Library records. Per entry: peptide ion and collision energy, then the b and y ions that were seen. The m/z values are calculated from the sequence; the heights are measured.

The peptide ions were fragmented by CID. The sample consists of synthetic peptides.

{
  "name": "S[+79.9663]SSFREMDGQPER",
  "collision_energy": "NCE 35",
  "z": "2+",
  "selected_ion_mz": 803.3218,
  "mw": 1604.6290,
  "mz_values": [1431.5247,1205.4293,1077.3707,1020.3492,961.4044,905.3223,832.3618,774.2818,716.2659,701.3213,676.3066,645.2392,632.7906,603.2183,586.2944,559.2564,529.2729,481.2058,401.2143,342.0697,304.1616],
  "intensity_values": [2,5,1,23,5,3,2,2,4,6,54,3,6,1,100,6,2,1,9,5,1],
  "assignment": ["b12+","b10+","b9+","b8+","y8+","b7+","y7+","b6+","b12++","y6+","y11++","b5+","y10++","b10++","y5+","y9++","y4+","y8++","y3+","b3+","y2+"]
}

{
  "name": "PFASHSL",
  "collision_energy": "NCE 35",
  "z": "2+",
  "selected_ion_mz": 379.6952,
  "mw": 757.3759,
  "mz_values": [661.3304,627.2885,540.2565,514.2620,443.2249,356.1928,331.1689,316.1656,314.1479,270.6319,257.6346,245.1284,219.1339,132.1019,110.0706],
  "intensity_values": [36,19,29,100,9,29,7,12,77,22,3,44,31,18,2],
  "assignment": ["y6+","b6+","b5+","y5+","y4+","y3+","y6++","b3+","b6++","b5++","y5++","b2+","y2+","y1+","imm H"]
}

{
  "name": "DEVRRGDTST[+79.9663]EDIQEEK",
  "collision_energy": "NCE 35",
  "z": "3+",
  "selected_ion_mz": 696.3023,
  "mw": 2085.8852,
  "mz_values": [1259.5039,970.8971,921.9151,906.3758,890.4102,841.8545,777.8252,761.3676,721.2832,687.7690,663.7697,646.3406,414.7016,276.1554],
  "intensity_values": [1,1,3,7,4,1,1,1,4,4,100,9,8,2],
  "assignment": ["y10+","b16++","y15++","b15++","y7+","b14++","b13++","y6+","b12++","y11++","b11++","y5+","b7++","y2+"]
}

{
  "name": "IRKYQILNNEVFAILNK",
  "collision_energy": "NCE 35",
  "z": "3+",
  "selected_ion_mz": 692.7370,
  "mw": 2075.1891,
  "mz_values": [1274.7103,1272.7059,1161.6262,1143.6633,1047.5834,1029.6204,982.0598,965.5491,933.5404,915.5775,908.5276,904.0093,851.9856,839.9618,804.4978,802.4934,795.4435,759.9250,758.4301,705.4294,694.4008,686.3908,637.8588,636.8566,581.3168,572.3353,561.3508,558.3610,524.2953,515.3138,487.3239,467.2738,402.7525,401.7503,398.2874,374.2398,353.2183,281.1790,270.1924,261.1557,244.1656],
  "intensity_values": [4,2,12,12,65,16,9,22,44,8,50,10,50,13,70,9,60,32,5,100,2,13,80,73,27,60,7,61,8,95,37,5,13,7,2,34,3,3,6,21,8],
  "assignment": ["y11+","b10+","y10+","b9+","y9+","b8+","y16++","b16++","y8+","b7+","b15++","y15++","b14++","y14++","y7+","b6+","b13++","b12++","y13++","y6+","y12++","b11++","y11++","b10++","y10++","b9++","b4+","y5+","y9++","b8++","y4+","y8++","y7++","b6++","b3+","y3+","y6++","b4++","b2+","y2+","y4++"]
}

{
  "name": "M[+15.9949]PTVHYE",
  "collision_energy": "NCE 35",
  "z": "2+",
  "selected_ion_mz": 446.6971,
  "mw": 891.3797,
  "mz_values": [745.3515,648.2988,582.2704,547.2511,373.1794,346.1431,324.6530,311.1237,291.6389,245.0954,148.0604],
  "intensity_values": [70,100,90,31,78,15,6,97,12,85,9],
  "assignment": ["y6+","y5+","b5+","y4+","y6++","b3+","y5++","y2+","b5++","b2+","y1+"]
}

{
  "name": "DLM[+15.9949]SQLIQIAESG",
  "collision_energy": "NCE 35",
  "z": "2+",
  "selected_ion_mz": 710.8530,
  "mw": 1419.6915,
  "mz_values": [1258.6348,1192.5878,1129.5922,1058.5551,1045.5524,945.4710,830.4618,817.4124,704.3284,604.2937,591.2443,476.2351,363.1510],
  "intensity_values": [12,18,18,41,12,29,24,94,12,100,24,24,18],
  "assignment": ["b11+","y11+","b10+","b9+","y10+","b8+","y8+","b7+","b6+","y6+","b5+","y5+","y4+"]
}

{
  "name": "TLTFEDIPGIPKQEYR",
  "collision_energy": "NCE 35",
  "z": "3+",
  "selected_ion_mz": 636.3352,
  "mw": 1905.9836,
  "mz_values": [1087.5670,846.9332,820.4087,796.4094,785.4116,723.3784,658.3539,600.8404,592.2977,410.7192,338.1823,316.1867,215.1390],
  "intensity_values": [1,100,3,30,1,24,13,9,3,5,4,2,4],
  "assignment": ["b10+","y14++","b7+","y13++","b14++","y5+","y11++","y10++","b5+","y6++","y2+","b3+","b2+"]
}

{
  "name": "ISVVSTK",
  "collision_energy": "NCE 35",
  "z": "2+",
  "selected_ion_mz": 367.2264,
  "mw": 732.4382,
  "mz_values": [620.3614,533.3293,434.2609,399.2602,335.1925,300.1918,267.1683,201.1234],
  "intensity_values": [58,100,27,3,11,3,2,39],
  "assignment": ["y6+","y5+","y4+","b4+","y3+","b3+","y5++","b2+"]
}